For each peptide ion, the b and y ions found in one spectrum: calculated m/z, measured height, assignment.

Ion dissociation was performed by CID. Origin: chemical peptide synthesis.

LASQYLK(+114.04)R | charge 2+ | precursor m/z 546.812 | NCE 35
```
175.119 / 0.080 = y1
185.128 / 0.090 = b2
272.160 / 0.040 = b3
347.206 / 0.010 = y4++
400.219 / 0.050 = b4
411.235 / 0.030 = y5++
417.257 / 0.280 = y2
454.751 / 1.000 = y6++
459.756 / 0.010 = b7++
490.270 / 0.290 = y7++
530.341 / 0.410 = y3
563.282 / 0.070 = b5
676.366 / 0.050 = b6
693.404 / 0.590 = y4
821.463 / 0.160 = y5
908.495 / 0.310 = y6
918.504 / 0.130 = b7
979.532 / 0.030 = y7
```

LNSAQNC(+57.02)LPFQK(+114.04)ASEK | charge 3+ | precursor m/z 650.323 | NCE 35
```
228.134 / 0.060 = b2
276.155 / 0.020 = y2
315.166 / 0.020 = b3
363.187 / 0.030 = y3
386.203 / 0.030 = b4
402.714 / 0.010 = y6++
434.225 / 0.030 = y4
476.248 / 0.020 = y7++
514.262 / 0.010 = b5
524.775 / 0.270 = y8++
581.317 / 0.060 = y9++
628.305 / 0.040 = b6
661.332 / 0.030 = y10++
676.362 / 0.030 = y5
718.354 / 0.180 = y11++
758.372 / 0.010 = b12++
782.383 / 0.150 = y12++
788.336 / 0.040 = b7
793.891 / 0.020 = b13++
804.421 / 0.030 = y6
817.901 / 0.210 = y13++
861.417 / 1.000 = y14++
901.420 / 0.030 = b8
901.928 / 0.020 = b15++
918.439 / 0.100 = y15++
951.489 / 0.010 = y7
1048.542 / 0.160 = y8
1161.626 / 0.010 = y9
```

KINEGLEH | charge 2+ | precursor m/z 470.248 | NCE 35
```
156.077 / 0.610 = y1
242.186 / 0.090 = b2
243.140 / 0.010 = b4++
285.119 / 0.120 = y2
356.229 / 0.030 = b3
398.203 / 0.040 = y3
406.201 / 0.020 = y7++
455.225 / 0.350 = y4
485.272 / 0.080 = b4
542.293 / 0.020 = b5
584.267 / 0.140 = y5
655.377 / 0.150 = b6
698.310 / 1.000 = y6
784.420 / 0.860 = b7
811.394 / 0.710 = y7
```

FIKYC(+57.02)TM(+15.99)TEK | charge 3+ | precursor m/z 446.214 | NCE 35
```
261.160 / 0.060 = b2
262.623 / 0.020 = y4++
356.678 / 0.010 = b5++
377.203 / 0.020 = y3
393.162 / 0.020 = y6++
474.694 / 0.020 = y7++
524.238 / 0.030 = y4
531.243 / 0.020 = b8++
538.741 / 1.000 = y8++
595.765 / 0.290 = b9++
625.286 / 0.030 = y5
948.380 / 0.030 = y7
```

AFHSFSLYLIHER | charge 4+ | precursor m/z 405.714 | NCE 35
```
175.119 / 0.060 = y1
219.113 / 0.020 = b2
221.114 / 0.040 = y3++
277.656 / 0.220 = y4++
295.640 / 0.070 = b5++
304.162 / 0.040 = y2
315.184 / 0.120 = y7+++
334.198 / 0.150 = y5++
339.156 / 0.080 = b6++
344.194 / 0.130 = y8+++
356.172 / 0.020 = b3
393.217 / 0.020 = y9+++
395.698 / 0.070 = b7++
415.730 / 1.000 = y6++
441.220 / 0.140 = y3
443.204 / 0.020 = b4
467.914 / 0.200 = y11+++
472.272 / 0.430 = y7++
477.229 / 0.030 = b8++
482.579 / 0.020 = b12+++
515.788 / 0.510 = y8++
516.937 / 0.570 = y12+++
533.771 / 0.020 = b9++
554.305 / 0.160 = y4
589.322 / 0.010 = y9++
590.272 / 0.050 = b5
632.838 / 0.040 = y10++
658.843 / 0.050 = b11++
667.389 / 0.050 = y5
677.304 / 0.090 = b6
790.388 / 0.010 = b7
```

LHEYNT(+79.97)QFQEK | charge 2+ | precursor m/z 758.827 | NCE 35
```
251.150 / 1.000 = b2
276.155 / 0.130 = y2
329.153 / 0.020 = b5++
340.174 / 0.040 = y5++
380.193 / 0.660 = b3
404.214 / 0.180 = y3
430.681 / 0.010 = y6++
483.689 / 0.060 = b7++
487.703 / 0.040 = y7++
543.256 / 0.130 = b4
551.282 / 0.630 = y4
557.224 / 0.020 = b8++
569.234 / 0.040 = y8++
633.756 / 0.040 = y9++
657.299 / 0.360 = b5
679.341 / 0.600 = y5
685.774 / 0.070 = b10++
702.285 / 1.000 = y10++
838.313 / 0.050 = b6
860.355 / 0.170 = y6
966.372 / 0.130 = b7
974.398 / 0.230 = y7
1113.440 / 0.230 = b8
1137.461 / 0.660 = y8
1241.499 / 0.240 = b9
1266.504 / 0.750 = y9
1370.541 / 0.240 = b10
```

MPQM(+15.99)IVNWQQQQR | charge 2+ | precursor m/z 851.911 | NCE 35
```
303.178 / 0.070 = y2
357.159 / 0.050 = b3
431.236 / 0.160 = y3
504.194 / 0.100 = b4
543.776 / 0.010 = y8++
559.295 / 0.350 = y4
600.318 / 0.020 = y9++
617.279 / 0.190 = b5
673.835 / 0.010 = y10++
687.353 / 0.550 = y5
716.347 / 0.260 = b6
737.865 / 0.160 = y11++
786.391 / 0.400 = y12++
830.390 / 0.200 = b7
873.433 / 0.490 = y6
987.476 / 1.000 = y7
1016.469 / 0.100 = b8
1086.544 / 0.600 = y8
1144.528 / 0.110 = b9
1199.628 / 0.240 = y9
1272.586 / 0.080 = b10
1346.663 / 0.090 = y10
1400.645 / 0.050 = b11
1474.722 / 0.040 = y11
1528.703 / 0.050 = b12
```

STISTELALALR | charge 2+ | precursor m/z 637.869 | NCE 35
```
189.087 / 0.020 = b2
288.203 / 0.510 = y2
302.171 / 0.060 = b3
359.240 / 1.000 = y3
389.203 / 0.080 = b4
472.324 / 0.990 = y4
490.251 / 0.030 = b5
543.361 / 0.810 = y5
594.353 / 0.010 = y11++
619.293 / 0.740 = b6
656.445 / 0.440 = y6
732.377 / 0.140 = b7
785.488 / 0.610 = y7
803.415 / 0.300 = b8
886.536 / 0.280 = y8
916.499 / 0.340 = b9
973.568 / 0.600 = y9
987.536 / 0.290 = b10
1086.652 / 0.150 = y10
1100.620 / 0.190 = b11
```

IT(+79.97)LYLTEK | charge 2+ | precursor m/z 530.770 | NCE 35
```
276.155 / 0.060 = y2
295.105 / 0.270 = b2
377.203 / 0.330 = y3
383.721 / 0.030 = y6++
408.189 / 0.050 = b3
474.228 / 0.090 = y7++
490.287 / 0.360 = y4
571.253 / 0.110 = b4
653.350 / 0.780 = y5
684.337 / 0.030 = b5
766.435 / 1.000 = y6
785.384 / 0.010 = b6
914.427 / 0.020 = b7
947.449 / 0.380 = y7
```

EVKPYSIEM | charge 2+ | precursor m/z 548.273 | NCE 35
```
227.637 / 0.041 = b4++
229.118 / 0.082 = b2
279.101 / 1.000 = y2
352.684 / 0.020 = b6++
357.213 / 0.082 = b3
392.185 / 0.367 = y3
409.226 / 0.102 = b7++
434.218 / 0.143 = y7++
473.748 / 0.592 = b8++
479.217 / 0.265 = y4
483.752 / 0.082 = y8++
617.329 / 0.102 = b5
642.280 / 0.041 = y5
704.361 / 0.102 = b6
739.333 / 0.449 = y6
817.445 / 0.837 = b7
867.428 / 0.347 = y7
946.488 / 0.837 = b8
966.496 / 0.020 = y8
```

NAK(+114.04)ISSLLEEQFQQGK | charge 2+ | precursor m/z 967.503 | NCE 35
```
332.193 / 0.080 = y3
428.225 / 0.250 = b3
460.251 / 0.100 = y4
471.274 / 0.020 = b8++
497.235 / 0.050 = y8++
541.309 / 0.370 = b4
600.317 / 0.010 = b10++
607.320 / 0.310 = y5
610.320 / 0.070 = y10++
628.341 / 0.160 = b5
653.836 / 0.020 = y11++
664.346 / 0.020 = b11++
697.352 / 0.060 = y12++
715.373 / 0.130 = b6
735.378 / 0.300 = y6
737.880 / 0.020 = b12++
801.910 / 0.030 = b13++
828.457 / 0.390 = b7
864.421 / 0.480 = y7
865.939 / 0.220 = b14++
874.963 / 0.610 = y14++
894.450 / 0.100 = b15++
910.481 / 0.570 = y15++
941.541 / 0.460 = b8
993.464 / 0.600 = y8
1070.584 / 0.270 = b9
1106.548 / 0.690 = y9
1199.627 / 0.210 = b10
1219.632 / 0.200 = y10
1306.664 / 0.400 = y11
1327.685 / 0.150 = b11
1393.696 / 1.000 = y12
1474.754 / 0.180 = b12
1506.780 / 0.520 = y13
1602.812 / 0.160 = b13
1730.871 / 0.070 = b14
1787.892 / 0.010 = b15
```

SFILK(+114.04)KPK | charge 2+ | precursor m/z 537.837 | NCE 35
```
235.108 / 0.460 = b2
244.166 / 0.200 = y2
307.703 / 0.010 = y4++
348.192 / 0.410 = b3
364.245 / 0.090 = y5++
372.261 / 0.220 = y3
420.787 / 1.000 = y6++
461.276 / 0.080 = b4
494.321 / 0.140 = y7++
614.398 / 0.750 = y4
703.414 / 0.230 = b5
727.482 / 0.940 = y5
831.509 / 0.090 = b6
840.567 / 0.440 = y6
928.561 / 0.020 = b7
```

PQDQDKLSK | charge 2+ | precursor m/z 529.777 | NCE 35
```
226.119 / 0.360 = b2
234.145 / 0.220 = y2
295.679 / 0.010 = y5++
341.146 / 0.290 = b3
347.229 / 0.210 = y3
356.667 / 0.030 = b6++
359.708 / 0.030 = y6++
413.209 / 0.060 = b7++
417.222 / 0.030 = y7++
456.725 / 0.100 = b8++
469.204 / 0.120 = b4
475.324 / 0.670 = y4
481.251 / 0.360 = y8++
584.231 / 0.630 = b5
590.351 / 0.120 = y5
712.326 / 0.200 = b6
718.409 / 0.270 = y6
825.410 / 0.270 = b7
833.436 / 1.000 = y7
912.442 / 0.250 = b8
961.495 / 0.100 = y8
```

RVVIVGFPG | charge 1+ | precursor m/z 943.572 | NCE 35
```
355.245 / 0.067 = b3
468.329 / 0.187 = b4
567.398 / 0.267 = b5
624.419 / 0.573 = b6
688.403 / 0.013 = y7
771.488 / 1.000 = b7
868.540 / 0.360 = b8
```